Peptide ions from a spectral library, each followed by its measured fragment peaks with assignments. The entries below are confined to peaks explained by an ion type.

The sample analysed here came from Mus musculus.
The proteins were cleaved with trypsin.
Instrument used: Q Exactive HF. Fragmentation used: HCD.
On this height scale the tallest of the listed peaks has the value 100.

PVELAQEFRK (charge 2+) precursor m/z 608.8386
102.056 5 imm. E
120.081 11 imm. F
129.102 17 y1-H2O
130.086 8 y1-NH3
147.113 16 y1
169.133 100 a2
197.128 41 b2
326.171 31 b3
439.254 8 b4
450.283 10 y3
510.778 7 y8(2+)
560.315 6 y9(2+)
579.326 6 y4
707.383 18 y5
778.420 29 y6
891.503 26 y7
1003.518 5 y8-NH3
1020.549 53 y8
1119.608 14 y9
Certainty: 99%